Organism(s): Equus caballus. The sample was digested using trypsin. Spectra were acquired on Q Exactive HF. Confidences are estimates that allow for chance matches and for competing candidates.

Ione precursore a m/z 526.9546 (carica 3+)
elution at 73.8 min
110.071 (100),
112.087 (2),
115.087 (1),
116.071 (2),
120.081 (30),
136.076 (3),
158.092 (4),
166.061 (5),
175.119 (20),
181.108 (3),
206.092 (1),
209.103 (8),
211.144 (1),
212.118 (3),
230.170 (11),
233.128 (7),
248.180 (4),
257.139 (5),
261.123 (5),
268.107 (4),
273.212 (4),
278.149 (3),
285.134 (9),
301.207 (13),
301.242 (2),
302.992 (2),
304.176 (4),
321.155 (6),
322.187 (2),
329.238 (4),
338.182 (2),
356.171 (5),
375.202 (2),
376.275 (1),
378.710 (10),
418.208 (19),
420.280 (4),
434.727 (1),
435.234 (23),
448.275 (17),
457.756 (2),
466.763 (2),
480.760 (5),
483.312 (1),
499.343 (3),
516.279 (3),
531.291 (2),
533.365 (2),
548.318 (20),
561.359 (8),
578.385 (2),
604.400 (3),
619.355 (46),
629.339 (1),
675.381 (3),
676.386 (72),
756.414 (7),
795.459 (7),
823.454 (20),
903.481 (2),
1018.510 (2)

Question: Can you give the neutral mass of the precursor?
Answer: Result 1577.842 Da; calc: (m/z − 1.00728) × 3.

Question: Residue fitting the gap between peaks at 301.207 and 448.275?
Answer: They sit 147.068 apart, and that matches phenylalanine (F) (residue mass 147.068).

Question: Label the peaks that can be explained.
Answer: {"175.12": "y1", "338.18": "y2", "435.23": "y3", "548.32": "y4", "619.36": "y5", "756.41": "y6", "378.71": "y6++", "903.48": "y7", "1018.51": "y8", "301.21": "b1", "448.28": "b2", "561.36": "b3", "676.39": "b4", "823.45": "b5", "480.76": "b6++", "516.28": "b7++", "158.09": "y1-NH3", "321.16": "y2-NH3", "418.21": "y3-NH3", "531.29": "y4-NH3", "273.21": "a1", "420.28": "a2", "533.37": "a3", "795.46": "a5", "181.11": "internal HA-CO", "209.10": "internal HA", "211.14": "internal LP", "233.13": "internal PY-CO", "257.14": "internal FH-CO", "261.12": "internal PY", "285.13": "internal FH", "322.19": "internal HAL", "356.17": "internal FHA", "110.07": "Imm-H", "112.09": "Imm-R-NH3", "120.08": "Imm-F", "136.08": "Imm-Y", "230.17": "whole tag"}

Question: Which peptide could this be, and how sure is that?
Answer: [TMT6plex]-AFLDFHALPYR (very strong)

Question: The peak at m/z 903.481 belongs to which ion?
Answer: m/z 903.481 is due to y7, that is, the last 7 residues (FHALPYR), charge 1+.

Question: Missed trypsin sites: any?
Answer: None.